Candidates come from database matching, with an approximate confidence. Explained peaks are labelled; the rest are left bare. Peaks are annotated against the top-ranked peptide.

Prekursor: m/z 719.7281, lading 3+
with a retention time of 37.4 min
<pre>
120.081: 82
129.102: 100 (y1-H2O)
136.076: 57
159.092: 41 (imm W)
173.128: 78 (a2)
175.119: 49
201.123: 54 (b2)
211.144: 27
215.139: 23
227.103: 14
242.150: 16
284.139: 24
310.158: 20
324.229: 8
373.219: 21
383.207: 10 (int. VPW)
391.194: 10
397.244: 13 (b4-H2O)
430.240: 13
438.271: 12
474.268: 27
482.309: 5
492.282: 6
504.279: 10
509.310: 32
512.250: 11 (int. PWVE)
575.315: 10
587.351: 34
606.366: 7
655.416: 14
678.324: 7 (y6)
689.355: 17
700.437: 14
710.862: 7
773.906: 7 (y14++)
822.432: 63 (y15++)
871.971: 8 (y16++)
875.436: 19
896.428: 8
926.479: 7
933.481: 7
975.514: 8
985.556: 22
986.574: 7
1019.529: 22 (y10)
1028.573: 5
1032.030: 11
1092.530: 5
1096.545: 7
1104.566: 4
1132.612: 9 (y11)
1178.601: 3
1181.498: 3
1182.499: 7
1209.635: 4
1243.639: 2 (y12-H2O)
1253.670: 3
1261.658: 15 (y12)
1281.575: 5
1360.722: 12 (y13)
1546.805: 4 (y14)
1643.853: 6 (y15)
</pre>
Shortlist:
#1 SILTVPWVELGGKVSVNC(+57.02)AK (confidence 90%)
PTMs: carbamidomethylation on C18 | Error: -1.8 ppm | Explained intensity: 40% | Backbone bonds with an ion: 9 of 19 | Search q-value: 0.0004 | From protein: Oxysterol-binding protein-related protein 11 (OSBPL11, Q9BXB4) | Protein positions: 574-593

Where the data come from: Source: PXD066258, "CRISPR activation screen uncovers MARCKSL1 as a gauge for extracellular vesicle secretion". Sample origin: Homo sapiens. TurboID streptavidin pull-down gel bands; reduction, alkylation, in-gel trypsin digestion. The proteins were cleaved with trypsin. Peptides were fragmented with HCD.